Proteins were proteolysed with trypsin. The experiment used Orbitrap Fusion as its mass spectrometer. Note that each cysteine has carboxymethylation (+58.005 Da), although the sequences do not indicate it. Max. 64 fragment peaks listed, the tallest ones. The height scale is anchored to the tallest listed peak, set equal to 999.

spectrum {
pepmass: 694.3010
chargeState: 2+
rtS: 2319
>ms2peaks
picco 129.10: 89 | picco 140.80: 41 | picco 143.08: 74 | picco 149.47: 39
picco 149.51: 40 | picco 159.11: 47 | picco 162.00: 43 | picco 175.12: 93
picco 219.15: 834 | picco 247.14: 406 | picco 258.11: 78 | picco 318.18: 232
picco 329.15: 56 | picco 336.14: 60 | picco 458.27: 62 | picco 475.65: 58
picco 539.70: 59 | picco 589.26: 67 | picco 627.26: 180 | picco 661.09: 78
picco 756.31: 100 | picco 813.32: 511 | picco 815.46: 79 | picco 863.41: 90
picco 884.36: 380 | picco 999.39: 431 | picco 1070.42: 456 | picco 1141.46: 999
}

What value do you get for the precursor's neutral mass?
It comes to 1386.587 Da, via (m/z − 1.00728) × 2.

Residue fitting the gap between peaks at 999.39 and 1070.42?
Taking the difference yields 71.03, in agreement with alanine (A), residue mass 71.04.

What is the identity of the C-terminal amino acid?
Arginine, written R.

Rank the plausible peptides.
FVAADAGEYQCR [very strong]

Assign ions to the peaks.
143.08 int. AA, 175.12 y1, 219.15 a2, 247.14 b2, 258.11 int. AAD, 318.18 b3, 329.15 int. AADA, 336.14 y2, 627.26 y4, 756.31 y5, 813.32 y6, 884.36 y7, 999.39 y8, 1070.42 y9, 1141.46 y10

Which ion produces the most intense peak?
m/z 1141.46 corresponds to y10, i.e. the last 10 residues (AADAGEYQCR), charge 1+.

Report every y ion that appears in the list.
y1, y2, y4, y5, y6, y7, y8, y9 and y10.

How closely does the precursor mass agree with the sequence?
The error is 0.0 ppm relative to the theoretical m/z of 694.3010.

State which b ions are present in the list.
b2 and b3.